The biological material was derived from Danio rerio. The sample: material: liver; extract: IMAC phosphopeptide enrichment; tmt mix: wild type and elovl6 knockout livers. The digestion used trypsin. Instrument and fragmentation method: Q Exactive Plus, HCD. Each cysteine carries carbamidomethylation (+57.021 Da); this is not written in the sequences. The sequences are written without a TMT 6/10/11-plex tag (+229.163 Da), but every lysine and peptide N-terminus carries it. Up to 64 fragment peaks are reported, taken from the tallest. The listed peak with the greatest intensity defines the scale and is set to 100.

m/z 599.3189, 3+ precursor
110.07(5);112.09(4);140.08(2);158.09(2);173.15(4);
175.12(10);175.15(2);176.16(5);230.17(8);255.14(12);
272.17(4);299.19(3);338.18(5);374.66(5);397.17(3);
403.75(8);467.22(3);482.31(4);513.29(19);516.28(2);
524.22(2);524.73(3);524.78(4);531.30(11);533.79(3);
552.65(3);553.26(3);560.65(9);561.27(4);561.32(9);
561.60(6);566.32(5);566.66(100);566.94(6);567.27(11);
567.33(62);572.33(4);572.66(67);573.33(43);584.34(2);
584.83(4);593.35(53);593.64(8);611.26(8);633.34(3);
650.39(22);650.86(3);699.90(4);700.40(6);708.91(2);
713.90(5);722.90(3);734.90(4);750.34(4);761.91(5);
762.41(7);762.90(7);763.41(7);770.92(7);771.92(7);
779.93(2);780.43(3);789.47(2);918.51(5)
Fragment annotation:
110.07  immonium H
112.09  immonium R-NH3
158.09  y1-NH3
175.12  y1
230.17  tag ion
255.14  y2-NH3
272.17  y2
374.66  b4^2+
397.17  b1
403.75  y7^2+
482.31  y4
513.29  b3-H3PO4
524.78  b7-H3PO4^2+
566.66  precursor-H3PO4^3+
584.34  y10-H2O^2+
584.83  y10-NH3^2+
593.35  y10^2+
593.64  precursor-NH3^3+
611.26  b3
650.39  y6
650.86  y11^2+
700.40  y12^2+
713.90  b11-H3PO4^2+
789.47  y7-NH3
918.51  y8-NH3
Candidate sequences:
#1 S(+79.97)VDHLERPAPLPR 0.99
Calculated mass: 1794.9345 Da; Error: +0.2 ppm; Bonds covered: 9 of 12; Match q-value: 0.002; Species: Danio rerio; Neutral mass: 1794.935 Da